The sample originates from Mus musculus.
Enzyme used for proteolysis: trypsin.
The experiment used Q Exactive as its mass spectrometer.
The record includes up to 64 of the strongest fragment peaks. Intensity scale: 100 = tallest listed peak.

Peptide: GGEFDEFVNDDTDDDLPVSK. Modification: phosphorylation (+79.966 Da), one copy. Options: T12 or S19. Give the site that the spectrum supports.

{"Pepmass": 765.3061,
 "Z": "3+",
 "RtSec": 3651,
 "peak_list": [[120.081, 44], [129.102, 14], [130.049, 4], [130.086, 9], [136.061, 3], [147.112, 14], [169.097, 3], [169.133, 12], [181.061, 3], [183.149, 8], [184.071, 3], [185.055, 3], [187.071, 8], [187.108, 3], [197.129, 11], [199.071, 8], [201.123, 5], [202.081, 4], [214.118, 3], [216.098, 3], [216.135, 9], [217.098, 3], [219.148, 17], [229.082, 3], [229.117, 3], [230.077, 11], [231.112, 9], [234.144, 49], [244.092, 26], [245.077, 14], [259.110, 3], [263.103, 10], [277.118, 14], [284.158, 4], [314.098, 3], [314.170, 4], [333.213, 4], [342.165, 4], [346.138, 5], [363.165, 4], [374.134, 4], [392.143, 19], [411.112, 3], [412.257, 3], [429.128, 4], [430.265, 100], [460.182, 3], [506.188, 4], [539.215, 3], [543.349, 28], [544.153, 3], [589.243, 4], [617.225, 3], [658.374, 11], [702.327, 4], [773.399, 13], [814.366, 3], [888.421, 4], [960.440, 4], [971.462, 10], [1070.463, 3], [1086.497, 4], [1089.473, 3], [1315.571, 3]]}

GGEFDEFVNDDT[Phospho]DDDLPVSK, with T12 as the site. On the basis of y2 at 234.144, y4 at 430.265 and y5 at 543.349, the site that fits is T12, not S19.

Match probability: 99%
Explained peaks: Imm-F 120.081, y1-H2O 129.102, y1-NH3 130.086, y1 147.112, internal-VS-H2O 169.097, internal-PV-CO 169.133, internal-GE 187.071, internal-VS 187.108, internal-PV 197.129, internal-DL-CO 201.123, internal-ND-CO 202.081, internal-VN 214.118, a3 216.098, y2-H2O 216.135, internal-DL 229.117, internal-ND 230.077, y2 234.144, b3 244.092, internal-DE 245.077, internal-FD 263.103, internal-EF 277.118, internal-PVS 284.158, y3 333.213, internal-EFD-H2O 374.134, internal-EFD 392.143, y4-H2O 412.257, y4 430.265, b5 506.188, internal-FDEF 539.215, y5 543.349, y6 658.374, y7 773.399, y8 888.421, y9-H3PO4 971.462, y10-H3PO4 1086.497, y12-H3PO4 1315.571